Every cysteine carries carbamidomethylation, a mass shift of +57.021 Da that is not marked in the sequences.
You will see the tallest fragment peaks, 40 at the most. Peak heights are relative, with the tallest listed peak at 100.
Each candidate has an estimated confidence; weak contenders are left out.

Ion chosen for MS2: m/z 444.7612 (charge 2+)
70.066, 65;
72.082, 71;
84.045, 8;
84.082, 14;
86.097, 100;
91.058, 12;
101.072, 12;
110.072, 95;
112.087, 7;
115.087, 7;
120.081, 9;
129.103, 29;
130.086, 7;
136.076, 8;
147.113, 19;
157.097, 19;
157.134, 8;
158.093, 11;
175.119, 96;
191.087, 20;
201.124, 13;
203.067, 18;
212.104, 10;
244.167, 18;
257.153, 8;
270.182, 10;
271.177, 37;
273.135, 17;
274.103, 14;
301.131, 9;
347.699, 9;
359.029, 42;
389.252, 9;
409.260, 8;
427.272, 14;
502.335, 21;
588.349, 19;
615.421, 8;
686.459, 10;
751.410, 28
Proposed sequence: SDALLLTR
Probability: 0.99
PTMs: none; Chemical formula: C38H69N11O13; Monoisotopic mass: 887.5076 Da; Bonds covered: 5 of 7; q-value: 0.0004; Taxon: Streptomyces rimosus; Neutral mass: 887.508 Da
Fragment annotation: 175.119 = y1; 389.252 = y3; 502.335 = y4; 615.421 = y5; 686.459 = y6; 203.067 = b2; 274.103 = b3; 158.093 = y1-NH3; 86.097 = imm L/I; 112.087 = imm R-NH3

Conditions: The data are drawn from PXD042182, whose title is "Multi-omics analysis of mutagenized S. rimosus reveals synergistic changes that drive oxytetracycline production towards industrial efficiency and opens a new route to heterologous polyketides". The biological material was derived from Streptomyces rimosus subsp. rimosus. Recorded for this sample: material: cells. Proteins were digested with trypsin. Instrument of acquisition: Q Exactive HF. Where isotope peaks gave a fragment's charge, it was converted to its singly charged m/z.